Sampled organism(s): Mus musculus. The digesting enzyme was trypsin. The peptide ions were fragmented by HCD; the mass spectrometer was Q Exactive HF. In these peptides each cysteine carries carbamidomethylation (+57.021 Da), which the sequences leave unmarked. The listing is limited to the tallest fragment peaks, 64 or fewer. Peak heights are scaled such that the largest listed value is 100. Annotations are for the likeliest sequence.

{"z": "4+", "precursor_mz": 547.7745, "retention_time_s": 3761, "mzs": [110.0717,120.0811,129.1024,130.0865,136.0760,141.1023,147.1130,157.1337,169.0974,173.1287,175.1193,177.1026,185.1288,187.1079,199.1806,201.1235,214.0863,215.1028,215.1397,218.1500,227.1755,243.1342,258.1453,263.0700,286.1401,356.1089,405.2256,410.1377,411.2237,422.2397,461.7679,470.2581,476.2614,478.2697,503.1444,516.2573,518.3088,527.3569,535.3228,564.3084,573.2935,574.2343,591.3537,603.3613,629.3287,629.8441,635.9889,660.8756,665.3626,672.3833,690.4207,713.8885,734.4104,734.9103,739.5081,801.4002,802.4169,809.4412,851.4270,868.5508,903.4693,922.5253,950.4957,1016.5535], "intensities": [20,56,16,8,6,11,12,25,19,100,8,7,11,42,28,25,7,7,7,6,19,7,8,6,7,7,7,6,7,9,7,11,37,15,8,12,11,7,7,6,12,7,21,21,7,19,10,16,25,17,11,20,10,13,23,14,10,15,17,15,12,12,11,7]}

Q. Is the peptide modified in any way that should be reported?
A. Yes, oxidation on M6.

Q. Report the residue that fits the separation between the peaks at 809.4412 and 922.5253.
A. The two peaks differ by 113.0841; this matches leucine or isoleucine (L/I), residue mass 113.0841.

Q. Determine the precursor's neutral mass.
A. It comes to 2187.069 Da, via (m/z − 1.00728) × 4.

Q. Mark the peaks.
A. 110.0717 immonium H, 120.0811 immonium F, 129.1024 y(1)-H2O, 130.0865 y(1)-NH3, 147.1130 y(1), 173.1287 a(2), 201.1235 b(2), 258.1453 y(2)-NH3, 286.1401 internal-DGL, 405.2256 y(6) 2+, 410.1377 internal-DM[Oxidation]F, 422.2397 y(3), 461.7679 y(7) 2+, 518.3088 y(8) 2+, 535.3228 y(4), 574.2343 b(5), 603.3613 y(10) 2+, 660.8756 y(11) 2+, 672.3833 y(5), 734.4104 y(12) 2+, 734.9103 y(12) 2+ isotope, 809.4412 y(6), 922.5253 y(7)

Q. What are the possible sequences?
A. SLEEDM[Oxidation]FDGLILHHLFQK
Chance of being right: 99%

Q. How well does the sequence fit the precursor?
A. The mass error is +0.8 ppm, as the calculated m/z is 547.7740.